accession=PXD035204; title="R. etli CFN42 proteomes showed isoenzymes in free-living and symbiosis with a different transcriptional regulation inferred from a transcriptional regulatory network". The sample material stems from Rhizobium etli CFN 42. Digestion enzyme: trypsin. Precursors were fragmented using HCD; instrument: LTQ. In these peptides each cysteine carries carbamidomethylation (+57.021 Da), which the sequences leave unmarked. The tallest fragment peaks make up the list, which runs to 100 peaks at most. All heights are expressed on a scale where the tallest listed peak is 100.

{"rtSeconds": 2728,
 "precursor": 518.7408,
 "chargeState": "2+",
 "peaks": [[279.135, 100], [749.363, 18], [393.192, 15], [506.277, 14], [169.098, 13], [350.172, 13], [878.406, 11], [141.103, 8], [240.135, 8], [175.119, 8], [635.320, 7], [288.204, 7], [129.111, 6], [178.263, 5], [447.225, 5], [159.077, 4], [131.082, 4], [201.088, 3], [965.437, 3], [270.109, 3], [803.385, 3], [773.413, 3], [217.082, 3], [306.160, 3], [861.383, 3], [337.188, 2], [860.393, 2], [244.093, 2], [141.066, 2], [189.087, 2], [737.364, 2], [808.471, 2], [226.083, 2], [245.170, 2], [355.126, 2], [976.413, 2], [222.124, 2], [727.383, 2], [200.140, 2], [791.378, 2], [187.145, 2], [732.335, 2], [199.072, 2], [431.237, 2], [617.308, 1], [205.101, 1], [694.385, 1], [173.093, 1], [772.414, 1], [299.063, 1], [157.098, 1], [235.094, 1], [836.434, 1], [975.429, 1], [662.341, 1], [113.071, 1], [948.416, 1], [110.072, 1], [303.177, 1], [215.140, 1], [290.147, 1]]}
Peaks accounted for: 175.119 y1, 306.160 y2, 393.192 y3, 506.277 y4, 635.320 y5, 749.363 y6, 878.406 y7, 965.437 y8, 159.077 b2, 617.308 y5-H2O, 732.335 y6-NH3, 860.393 y7-H2O, 861.383 y7-NH3, 948.416 y8-NH3, 141.066 b2-H2O, 270.109 b3-H2O, 131.082 a2
Putative peptide: ASENELSMR
How sure: 99%
Competing matches: -
PTMs: none
Theoretical neutral mass: 1035.4655 Da
Precursor error: +1.5 ppm
Explained intensity: 31%
Bond coverage: 8 of 8
Protein: Large ribosomal subunit protein bL28 (rpmB, Q2K3M2)
Protein positions: 72-80
Organism: Rhizobium etli
Residues whose order the peaks leave open: none